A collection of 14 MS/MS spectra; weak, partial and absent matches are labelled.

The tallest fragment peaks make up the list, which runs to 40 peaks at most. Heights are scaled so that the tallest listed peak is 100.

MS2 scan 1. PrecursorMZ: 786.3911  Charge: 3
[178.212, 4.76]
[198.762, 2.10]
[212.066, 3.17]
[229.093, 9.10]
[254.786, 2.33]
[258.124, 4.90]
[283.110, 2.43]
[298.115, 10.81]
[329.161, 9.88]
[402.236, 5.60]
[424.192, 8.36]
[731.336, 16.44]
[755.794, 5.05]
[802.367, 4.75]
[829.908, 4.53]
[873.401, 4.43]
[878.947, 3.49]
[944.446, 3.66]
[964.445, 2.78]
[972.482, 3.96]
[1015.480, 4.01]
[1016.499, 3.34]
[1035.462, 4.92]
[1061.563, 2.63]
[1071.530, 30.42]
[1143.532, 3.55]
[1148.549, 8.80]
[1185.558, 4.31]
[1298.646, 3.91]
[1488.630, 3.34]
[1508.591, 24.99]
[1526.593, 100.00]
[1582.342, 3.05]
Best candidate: NNSVSVVSSNALNPEGKEEPSAK, highly likely
PTMs: none
Error: +0.3 ppm
Explained intensity: 23%
Assigned peaks: {"1071.53": "y10+", "298.12": "b3-H2O+", "229.09": "b2+", "402.24": "y4+", "1185.56": "y11+", "1298.65": "y12+", "878.95": "y17++", "212.07": "b2-NH3+"}

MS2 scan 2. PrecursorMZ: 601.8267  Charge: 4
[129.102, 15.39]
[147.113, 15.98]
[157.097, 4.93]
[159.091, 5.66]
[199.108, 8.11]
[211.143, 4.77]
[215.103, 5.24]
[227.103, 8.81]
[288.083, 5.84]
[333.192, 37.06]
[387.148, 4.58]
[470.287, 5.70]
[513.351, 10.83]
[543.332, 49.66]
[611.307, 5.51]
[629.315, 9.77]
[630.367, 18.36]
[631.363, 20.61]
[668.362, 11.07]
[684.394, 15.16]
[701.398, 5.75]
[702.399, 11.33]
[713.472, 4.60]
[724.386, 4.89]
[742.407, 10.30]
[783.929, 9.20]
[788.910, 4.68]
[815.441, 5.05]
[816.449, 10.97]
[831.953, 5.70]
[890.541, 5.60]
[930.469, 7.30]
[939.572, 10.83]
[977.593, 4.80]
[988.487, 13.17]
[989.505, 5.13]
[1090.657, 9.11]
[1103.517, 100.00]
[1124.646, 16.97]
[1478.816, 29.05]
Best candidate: EIKEEIPSPEKPLETPLETPK, highly likely
PTMs: none
Error: -0.3 ppm
Explained intensity: 21%
Assigned peaks: {"1478.82": "y13+", "147.11": "y1+", "129.10": "y1-H2O+", "684.39": "y6+", "742.41": "b6+", "629.32": "b5+", "831.95": "y15++", "611.31": "b5-H2O+", "724.39": "b6-H2O+"}

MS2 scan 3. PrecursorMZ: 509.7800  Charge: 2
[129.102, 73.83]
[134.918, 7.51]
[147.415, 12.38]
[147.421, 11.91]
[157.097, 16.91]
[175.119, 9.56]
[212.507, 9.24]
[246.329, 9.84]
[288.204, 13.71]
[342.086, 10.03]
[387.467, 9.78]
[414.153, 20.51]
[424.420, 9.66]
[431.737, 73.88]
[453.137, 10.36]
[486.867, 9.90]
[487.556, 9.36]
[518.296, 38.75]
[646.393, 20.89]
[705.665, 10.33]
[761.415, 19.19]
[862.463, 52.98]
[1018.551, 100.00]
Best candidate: GVTDKTELR, almost certain
PTMs: none
Error: -0.0 ppm
Explained intensity: 75%
Assigned peaks: {"1018.55": "precursor+", "431.74": "y7++", "129.10": "a2+", "862.46": "y7+", "518.30": "y4+", "646.39": "y5+", "761.42": "y6+", "157.10": "b2+", "288.20": "y2+", "175.12": "y1+"}

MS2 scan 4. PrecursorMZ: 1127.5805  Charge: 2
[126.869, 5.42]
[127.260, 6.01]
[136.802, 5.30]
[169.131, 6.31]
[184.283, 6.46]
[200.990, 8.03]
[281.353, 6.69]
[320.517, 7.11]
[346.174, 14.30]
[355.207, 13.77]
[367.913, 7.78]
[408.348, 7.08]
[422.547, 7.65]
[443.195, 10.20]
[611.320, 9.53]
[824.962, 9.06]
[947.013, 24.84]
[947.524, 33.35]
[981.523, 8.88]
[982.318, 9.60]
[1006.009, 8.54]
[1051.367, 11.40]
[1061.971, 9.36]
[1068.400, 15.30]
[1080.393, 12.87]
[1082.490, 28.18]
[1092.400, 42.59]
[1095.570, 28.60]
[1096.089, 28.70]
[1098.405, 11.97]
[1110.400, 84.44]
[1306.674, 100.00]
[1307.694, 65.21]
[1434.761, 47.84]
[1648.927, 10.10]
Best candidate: VM[+15.9949]DPFTIKPLDEAAVQQHAK, highly likely
PTMs: oxidation on M2
Error: +0.0 ppm
Explained intensity: 33%
Assigned peaks: {"1306.67": "y12+", "1434.76": "y13+", "947.01": "y17++", "346.17": "internal-PFT", "355.21": "y3+", "1648.93": "y15+", "611.32": "y5+", "824.96": "y15++", "981.52": "y9+"}

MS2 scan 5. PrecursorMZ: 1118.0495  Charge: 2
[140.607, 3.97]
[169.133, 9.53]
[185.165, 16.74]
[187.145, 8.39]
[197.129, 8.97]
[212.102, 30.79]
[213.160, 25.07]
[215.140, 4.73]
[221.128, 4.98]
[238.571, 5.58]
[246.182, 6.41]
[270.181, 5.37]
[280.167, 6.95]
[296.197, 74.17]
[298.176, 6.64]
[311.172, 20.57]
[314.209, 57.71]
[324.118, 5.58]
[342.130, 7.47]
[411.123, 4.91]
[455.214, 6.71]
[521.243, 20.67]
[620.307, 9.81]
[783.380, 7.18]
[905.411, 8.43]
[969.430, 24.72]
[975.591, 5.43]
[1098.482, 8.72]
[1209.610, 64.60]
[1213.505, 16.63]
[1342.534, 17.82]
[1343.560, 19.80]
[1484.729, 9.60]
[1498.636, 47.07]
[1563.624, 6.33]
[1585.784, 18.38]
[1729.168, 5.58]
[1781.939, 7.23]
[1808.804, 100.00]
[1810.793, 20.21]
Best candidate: VLTIPNVGVEDEGEYVC[+57.0215]DVK, almost certain
PTMs: carbamidomethylation on C17
Error: +3.0 ppm
Explained intensity: 68%
Assigned peaks: {"1808.80": "y16+", "296.20": "b3-H2O+", "314.21": "b3+", "1498.64": "y13+", "212.10": "internal-PN", "213.16": "b2+", "969.43": "y8+", "521.24": "y4+", "311.17": "internal-PNV", "1342.53": "y11+", "185.17": "a2+", "1213.51": "y10+", "620.31": "y5+", "197.13": "internal-LT-H2O", "1098.48": "y9+", "187.15": "internal-LT-CO", "783.38": "y6+", "246.18": "y2+", "215.14": "internal-LT"}

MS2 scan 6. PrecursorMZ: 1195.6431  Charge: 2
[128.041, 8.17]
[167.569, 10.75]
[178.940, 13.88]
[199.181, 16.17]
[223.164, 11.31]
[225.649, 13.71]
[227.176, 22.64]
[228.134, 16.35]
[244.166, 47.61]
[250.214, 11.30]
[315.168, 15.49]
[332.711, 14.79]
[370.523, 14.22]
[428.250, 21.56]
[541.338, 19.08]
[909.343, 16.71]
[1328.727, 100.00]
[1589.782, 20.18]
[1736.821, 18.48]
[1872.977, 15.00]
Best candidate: IILSNLFC[+57.0215]TPAAAQAVVDYVPK, about even
Assigned peaks: {"1328.73": "y13+", "244.17": "y2+", "227.18": "b2+", "428.25": "internal-ILSN", "1589.78": "y15+", "541.34": "b5+", "228.13": "internal-NL", "199.18": "a2+", "315.17": "internal-LSN"}

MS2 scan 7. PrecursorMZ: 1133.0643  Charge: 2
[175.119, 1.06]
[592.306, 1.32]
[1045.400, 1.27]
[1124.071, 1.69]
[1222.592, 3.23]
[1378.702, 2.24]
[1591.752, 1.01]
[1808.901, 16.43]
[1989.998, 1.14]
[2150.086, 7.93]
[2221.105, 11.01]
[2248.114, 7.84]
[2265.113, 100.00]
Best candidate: DLIDTVTERPTTTTETQTSR, highly likely
PTMs: none
Error: +0.4 ppm
Explained intensity: 85%
Assigned peaks: {"2265.11": "precursor+", "1808.90": "y16+", "2150.09": "y19+", "1222.59": "y11+", "1378.70": "y12+", "592.31": "y5+", "175.12": "y1+", "1591.75": "y14-NH3+"}

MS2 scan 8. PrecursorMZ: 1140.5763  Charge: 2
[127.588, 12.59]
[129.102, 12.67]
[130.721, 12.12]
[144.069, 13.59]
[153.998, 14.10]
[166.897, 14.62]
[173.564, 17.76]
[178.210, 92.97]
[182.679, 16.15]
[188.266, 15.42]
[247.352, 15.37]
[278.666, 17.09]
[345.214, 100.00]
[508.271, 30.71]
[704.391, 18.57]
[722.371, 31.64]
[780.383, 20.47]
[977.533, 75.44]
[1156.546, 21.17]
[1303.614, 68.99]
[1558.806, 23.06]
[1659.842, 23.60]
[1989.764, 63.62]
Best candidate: KYTDLTSFEAFPTSAIYPTK, highly likely
PTMs: none
Error: +0.8 ppm
Explained intensity: 53%
Assigned peaks: {"345.21": "y3+", "977.53": "y9+", "1303.61": "b11+", "722.37": "b6+", "508.27": "y4+", "1659.84": "y15+", "1558.81": "y14+", "1156.55": "b10+", "129.10": "y1-H2O+"}

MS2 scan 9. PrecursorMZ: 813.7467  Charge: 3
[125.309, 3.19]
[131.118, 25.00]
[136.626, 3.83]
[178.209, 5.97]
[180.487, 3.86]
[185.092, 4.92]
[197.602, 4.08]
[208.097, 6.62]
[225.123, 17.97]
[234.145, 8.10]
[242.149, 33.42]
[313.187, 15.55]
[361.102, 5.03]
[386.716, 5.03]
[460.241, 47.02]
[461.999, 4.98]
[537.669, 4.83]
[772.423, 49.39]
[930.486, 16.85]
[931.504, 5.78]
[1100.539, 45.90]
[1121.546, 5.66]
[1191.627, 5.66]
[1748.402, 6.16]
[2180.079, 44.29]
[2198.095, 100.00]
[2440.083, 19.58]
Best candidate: IQPSLNAHTATNNFGTPSKPESK, about even
Assigned peaks: {"2198.10": "y21+", "772.42": "y7+", "460.24": "y4+", "2180.08": "y21-H2O+", "242.15": "b2+", "225.12": "b2-NH3+", "930.49": "y9+", "313.19": "internal-PSK", "234.15": "y2+", "386.72": "y7++", "185.09": "internal-PS"}

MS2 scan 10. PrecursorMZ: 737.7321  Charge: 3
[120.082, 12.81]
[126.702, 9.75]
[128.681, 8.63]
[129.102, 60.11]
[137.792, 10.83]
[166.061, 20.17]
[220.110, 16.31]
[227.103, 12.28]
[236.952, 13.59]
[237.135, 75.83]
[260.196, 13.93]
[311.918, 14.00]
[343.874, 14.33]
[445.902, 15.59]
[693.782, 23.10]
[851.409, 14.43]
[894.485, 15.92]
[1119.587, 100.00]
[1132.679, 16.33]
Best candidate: VHNFGAGPAKLPEEVYEIIK, about even
Assigned peaks: {"1119.59": "y9+", "237.14": "b2+", "129.10": "y1-H2O+", "851.41": "b9+", "260.20": "y2+", "120.08": "imm(F)", "227.10": "internal-PE"}

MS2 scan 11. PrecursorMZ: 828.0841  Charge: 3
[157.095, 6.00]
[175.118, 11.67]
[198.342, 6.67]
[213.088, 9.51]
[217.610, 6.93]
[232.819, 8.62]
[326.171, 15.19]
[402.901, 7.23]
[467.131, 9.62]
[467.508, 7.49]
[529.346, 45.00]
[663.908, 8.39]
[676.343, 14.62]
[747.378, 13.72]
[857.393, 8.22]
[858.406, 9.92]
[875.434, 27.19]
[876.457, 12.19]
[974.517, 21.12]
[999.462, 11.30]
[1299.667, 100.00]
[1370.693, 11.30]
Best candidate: LAADC[+57.0215]SAPAAALAPDIVQAAQSSAGR, highly likely
PTMs: carbamidomethylation on C5
Error: +0.9 ppm
Explained intensity: 68%
Assigned peaks: {"1299.67": "y13+", "875.43": "y9+", "974.52": "y10+", "326.17": "internal-PDI", "676.34": "y7+", "747.38": "y8+", "175.12": "y1+", "999.46": "b11+", "1370.69": "y14+", "858.41": "y9-NH3+", "213.09": "internal-PD", "857.39": "b9+"}

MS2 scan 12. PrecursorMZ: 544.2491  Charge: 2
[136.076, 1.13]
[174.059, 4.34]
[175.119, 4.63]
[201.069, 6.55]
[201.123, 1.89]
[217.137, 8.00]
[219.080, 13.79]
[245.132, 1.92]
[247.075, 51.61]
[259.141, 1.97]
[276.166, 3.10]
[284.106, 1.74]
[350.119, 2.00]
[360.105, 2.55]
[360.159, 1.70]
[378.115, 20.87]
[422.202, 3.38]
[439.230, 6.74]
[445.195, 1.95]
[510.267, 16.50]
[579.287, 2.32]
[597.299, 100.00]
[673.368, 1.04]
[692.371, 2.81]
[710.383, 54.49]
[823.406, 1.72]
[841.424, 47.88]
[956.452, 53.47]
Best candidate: MDMLSAYTR, almost certain
PTMs: none
Error: -0.1 ppm
Explained intensity: 96%
Assigned peaks: {"597.30": "y5+", "710.38": "y6+", "956.45": "y8+", "247.08": "b2+", "841.42": "y7+", "378.12": "b3+", "510.27": "y4+", "219.08": "a2+", "217.14": "internal-ML-CO", "439.23": "y3+", "175.12": "y1+", "422.20": "y3-NH3+", "276.17": "y2+", "692.37": "y6-H2O+", "360.11": "b3-H2O+", "579.29": "y5-H2O+", "350.12": "a3+", "259.14": "y2-NH3+", "245.13": "internal-ML", "201.12": "internal-LS", "823.41": "y7-H2O+", "360.16": "internal-DML", "136.08": "imm(Y)"}

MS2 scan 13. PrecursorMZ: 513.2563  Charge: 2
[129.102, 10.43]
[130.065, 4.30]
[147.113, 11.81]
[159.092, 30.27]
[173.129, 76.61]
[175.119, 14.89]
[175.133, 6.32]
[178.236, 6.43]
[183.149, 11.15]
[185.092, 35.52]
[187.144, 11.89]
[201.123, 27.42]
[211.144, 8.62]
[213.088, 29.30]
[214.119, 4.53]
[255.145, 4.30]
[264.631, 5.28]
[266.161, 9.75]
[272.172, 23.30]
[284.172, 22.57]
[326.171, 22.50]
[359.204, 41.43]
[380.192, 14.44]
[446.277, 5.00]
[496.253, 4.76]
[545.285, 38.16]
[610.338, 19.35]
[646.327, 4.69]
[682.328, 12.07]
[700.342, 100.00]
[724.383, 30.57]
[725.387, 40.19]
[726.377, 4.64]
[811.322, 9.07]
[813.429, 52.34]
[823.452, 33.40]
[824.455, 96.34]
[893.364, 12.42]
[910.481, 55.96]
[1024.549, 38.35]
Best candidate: DPLWTEHK, almost certain
PTMs: none
Error: +0.2 ppm
Explained intensity: 40%
Assigned peaks: {"700.34": "y5+", "910.48": "y7+", "813.43": "y6+", "185.09": "a2+", "159.09": "imm(W)", "213.09": "b2+", "284.17": "y2+", "326.17": "b3+", "682.33": "y5-H2O+", "147.11": "y1+", "129.10": "y1-H2O+", "266.16": "y2-H2O+", "496.25": "y4-H2O+"}

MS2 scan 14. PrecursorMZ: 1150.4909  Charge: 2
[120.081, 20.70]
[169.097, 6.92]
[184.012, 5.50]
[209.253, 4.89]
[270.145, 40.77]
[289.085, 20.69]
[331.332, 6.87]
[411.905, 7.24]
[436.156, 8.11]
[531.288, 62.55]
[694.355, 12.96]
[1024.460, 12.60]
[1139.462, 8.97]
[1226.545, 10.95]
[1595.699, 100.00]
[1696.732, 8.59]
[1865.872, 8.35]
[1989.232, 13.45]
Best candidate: [+42.0106]-MDFPATPSNASDSNEYPGTTR, highly likely
PTMs: acetylation on the N-terminus
Error: -1.2 ppm
Explained intensity: 85%
Assigned peaks: {"1595.70": "y15+", "531.29": "y5+", "270.15": "internal-PAT", "120.08": "imm(F)", "289.09": "b2+", "694.36": "y6+", "1024.46": "y9+", "1226.55": "y11+", "1696.73": "y16+", "436.16": "b3+", "169.10": "internal-PA"}

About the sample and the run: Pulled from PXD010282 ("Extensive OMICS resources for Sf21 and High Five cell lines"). Species in the dataset: Spodoptera frugiperda and Trichoplusia ni. Peptides were produced with trypsin as the protease. Charge deconvolution was applied to those fragments whose charge was readable.